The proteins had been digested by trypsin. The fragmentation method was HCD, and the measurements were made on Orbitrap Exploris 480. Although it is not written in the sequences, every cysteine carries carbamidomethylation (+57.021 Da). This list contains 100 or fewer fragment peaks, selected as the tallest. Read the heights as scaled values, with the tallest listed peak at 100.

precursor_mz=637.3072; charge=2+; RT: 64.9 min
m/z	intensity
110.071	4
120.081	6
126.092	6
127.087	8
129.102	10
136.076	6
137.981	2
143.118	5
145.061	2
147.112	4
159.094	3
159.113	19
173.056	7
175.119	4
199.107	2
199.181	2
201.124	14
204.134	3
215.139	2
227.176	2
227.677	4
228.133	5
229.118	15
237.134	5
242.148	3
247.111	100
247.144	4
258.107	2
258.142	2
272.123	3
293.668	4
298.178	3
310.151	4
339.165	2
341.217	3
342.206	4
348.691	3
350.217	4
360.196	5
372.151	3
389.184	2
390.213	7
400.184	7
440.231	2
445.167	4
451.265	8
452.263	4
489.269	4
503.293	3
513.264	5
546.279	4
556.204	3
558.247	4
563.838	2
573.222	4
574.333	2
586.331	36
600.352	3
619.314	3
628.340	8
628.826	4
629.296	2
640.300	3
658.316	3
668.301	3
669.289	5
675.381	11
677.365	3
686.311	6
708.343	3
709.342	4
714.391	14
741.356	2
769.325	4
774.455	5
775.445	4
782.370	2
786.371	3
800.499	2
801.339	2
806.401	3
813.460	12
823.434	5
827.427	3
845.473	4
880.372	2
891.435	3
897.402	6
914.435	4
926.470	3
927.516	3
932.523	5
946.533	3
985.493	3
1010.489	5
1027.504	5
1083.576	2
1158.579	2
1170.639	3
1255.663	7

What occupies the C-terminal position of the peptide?
Methionine (M)

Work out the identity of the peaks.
{"y2": 247.11, "b2": 229.12, "a2": 201.12, "b8-NH3": 897.40, "y3": 360.20, "b9": 1027.50, "b9-NH3": 1010.49, "b3": 342.21, "b7-NH3": 769.33, "internal-SNNE": 445.17, "b8": 914.44, "internal-NEQ": 372.15, "b6-NH3": 640.30, "b7": 786.37, "y10": 1158.58}

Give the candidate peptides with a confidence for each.
DLISNNEQLPM
Confidence in the match: very strong, 99%

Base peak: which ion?
m/z 247.111 is due to y2, that is, the last 2 residues (PM), charge 1+.

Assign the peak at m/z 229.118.
The ion observed at m/z 229.118 is b2. It represents the first 2 residues (DL), charge 1+.

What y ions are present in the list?
y2, y3 and y10.